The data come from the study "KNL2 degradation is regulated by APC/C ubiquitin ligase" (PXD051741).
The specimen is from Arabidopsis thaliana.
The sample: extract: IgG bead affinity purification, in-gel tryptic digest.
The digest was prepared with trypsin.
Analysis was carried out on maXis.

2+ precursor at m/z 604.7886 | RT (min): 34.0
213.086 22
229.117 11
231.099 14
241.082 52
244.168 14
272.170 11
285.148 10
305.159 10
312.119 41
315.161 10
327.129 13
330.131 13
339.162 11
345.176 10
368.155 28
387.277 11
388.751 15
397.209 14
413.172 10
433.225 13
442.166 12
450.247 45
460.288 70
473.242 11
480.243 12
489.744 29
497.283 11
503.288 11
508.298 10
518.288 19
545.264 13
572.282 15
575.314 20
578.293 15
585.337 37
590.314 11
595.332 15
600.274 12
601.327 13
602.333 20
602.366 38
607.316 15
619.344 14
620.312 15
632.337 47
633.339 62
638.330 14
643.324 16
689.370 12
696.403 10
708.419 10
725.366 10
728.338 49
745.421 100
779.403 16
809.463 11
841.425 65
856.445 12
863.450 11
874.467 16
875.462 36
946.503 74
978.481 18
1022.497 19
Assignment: TEHLYDAGFR, 0.60 / another sequence or form, 0.40
Observed mass: 1207.563 Da
Assigned peaks:
213.086 22 b2-H2O
229.117 11 unknown
231.099 14 b2
241.082 52 unknown
244.168 14 unknown
272.170 11 unknown
285.148 10 unknown
305.159 10 y2-NH3
312.119 41 unknown
315.161 10 unknown
327.129 13 unknown
330.131 13 unknown
339.162 11 unknown
345.176 10 unknown
368.155 28 b3
387.277 11 unknown
388.751 15 unknown
397.209 14 unknown
413.172 10 unknown
433.225 13 y4-NH3
442.166 12 unknown
450.247 45 y4
460.288 70 unknown
473.242 11 unknown
480.243 12 unknown
489.744 29 y8²⁺
497.283 11 unknown
503.288 11 unknown
508.298 10 unknown
518.288 19 unknown
545.264 13 y9-H2O²⁺
572.282 15 unknown
575.314 20 unknown
578.293 15 unknown
585.337 37 unknown
590.314 11 unknown
595.332 15 unknown
600.274 12 unknown
601.327 13 unknown
602.333 20 unknown
602.366 38 unknown
607.316 15 unknown
619.344 14 unknown
620.312 15 unknown
632.337 47 unknown
633.339 62 unknown
638.330 14 unknown
643.324 16 unknown
689.370 12 unknown
696.403 10 unknown
708.419 10 unknown
725.366 10 unknown
728.338 49 y6
745.421 100 unknown
779.403 16 unknown
809.463 11 unknown
841.425 65 y7
856.445 12 unknown
863.450 11 unknown
874.467 16 unknown
875.462 36 unknown
946.503 74 unknown
978.481 18 y8
1022.497 19 unknown